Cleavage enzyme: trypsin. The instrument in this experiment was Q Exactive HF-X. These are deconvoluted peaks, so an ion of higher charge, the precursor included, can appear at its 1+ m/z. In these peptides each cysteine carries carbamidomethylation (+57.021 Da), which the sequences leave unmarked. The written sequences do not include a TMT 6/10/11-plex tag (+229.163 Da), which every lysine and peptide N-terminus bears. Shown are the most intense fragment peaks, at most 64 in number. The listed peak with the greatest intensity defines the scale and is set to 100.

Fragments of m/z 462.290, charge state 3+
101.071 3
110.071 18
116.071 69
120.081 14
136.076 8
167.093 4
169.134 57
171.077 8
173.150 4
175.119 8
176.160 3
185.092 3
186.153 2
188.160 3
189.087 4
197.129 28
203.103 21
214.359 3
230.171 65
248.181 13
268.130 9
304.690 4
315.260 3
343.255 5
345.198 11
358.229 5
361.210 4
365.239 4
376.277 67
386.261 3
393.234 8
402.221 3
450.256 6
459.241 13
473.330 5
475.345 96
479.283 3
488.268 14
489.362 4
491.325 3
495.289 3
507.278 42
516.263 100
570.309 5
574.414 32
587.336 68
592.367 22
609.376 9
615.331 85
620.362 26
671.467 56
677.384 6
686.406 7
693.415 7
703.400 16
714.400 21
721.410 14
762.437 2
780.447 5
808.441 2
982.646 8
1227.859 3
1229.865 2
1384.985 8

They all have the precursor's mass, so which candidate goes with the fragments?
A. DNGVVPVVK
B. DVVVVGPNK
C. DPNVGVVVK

Which one? A, DNGVVPVVK. Number of matched b and y ions: 9 for A, 2 for B and 4 for C.

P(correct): 0.99
Peak identities: [(169.134, "int VP-CO"), (197.129, "int VP"), (230.171, "tag ion"), (345.198, "b1"), (376.277, "y1"), (459.241, "b2"), (475.345, "y2"), (488.268, "a3"), (516.263, "b3"), (574.414, "y3"), (587.336, "a4"), (615.331, "b4"), (671.467, "y4"), (686.406, "a5"), (714.400, "b5")]